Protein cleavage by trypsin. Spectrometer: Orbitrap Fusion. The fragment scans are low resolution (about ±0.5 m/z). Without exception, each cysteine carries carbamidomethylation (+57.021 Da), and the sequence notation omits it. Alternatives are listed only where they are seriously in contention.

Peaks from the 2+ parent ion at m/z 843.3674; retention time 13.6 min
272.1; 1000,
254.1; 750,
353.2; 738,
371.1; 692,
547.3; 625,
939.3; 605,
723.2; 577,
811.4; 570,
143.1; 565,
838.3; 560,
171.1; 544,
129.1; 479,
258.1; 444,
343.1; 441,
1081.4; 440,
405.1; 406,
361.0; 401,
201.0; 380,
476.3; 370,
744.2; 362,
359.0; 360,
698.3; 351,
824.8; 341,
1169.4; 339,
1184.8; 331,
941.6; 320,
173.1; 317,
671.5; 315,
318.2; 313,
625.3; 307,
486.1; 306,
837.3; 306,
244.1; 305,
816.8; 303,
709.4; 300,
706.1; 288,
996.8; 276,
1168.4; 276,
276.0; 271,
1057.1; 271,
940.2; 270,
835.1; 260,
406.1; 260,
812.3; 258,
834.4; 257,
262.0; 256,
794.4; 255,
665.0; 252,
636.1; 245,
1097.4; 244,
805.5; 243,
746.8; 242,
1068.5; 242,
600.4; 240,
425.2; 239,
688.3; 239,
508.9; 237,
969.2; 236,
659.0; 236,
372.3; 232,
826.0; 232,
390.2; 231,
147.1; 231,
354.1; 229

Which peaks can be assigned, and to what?
b_2-H2O = 171.1, b_3-H2O = 258.1, y_2 = 262.0, b_3 = 276.0, b_4-H2O = 371.1, b_4-H2O+i = 372.3, y_3 = 425.2, b_5-NH3 = 486.1, b_6-H2O = 600.4, y_6 = 636.1, y_13²⁺ or y_7-NH3 = 706.1, y_7 = 723.2, prec-H2O²⁺ = 834.4, prec-NH3²⁺ = 835.1, y_8 = 838.3, y_9 = 939.3, y_9+i = 940.2, y_10 = 1068.5

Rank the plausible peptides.
TSSINDETDSGPGYSR [secure]

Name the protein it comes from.
MIP06744p (raptor-RA, C3KKC3, Drosophila melanogaster), residues 1082 to 1097; it is shared, with other genes numbering 2.

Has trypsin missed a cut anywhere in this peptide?
No missed sites.

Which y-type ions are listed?
y2, y3, y6, y7, y8, y9 and y10.

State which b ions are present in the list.
b3.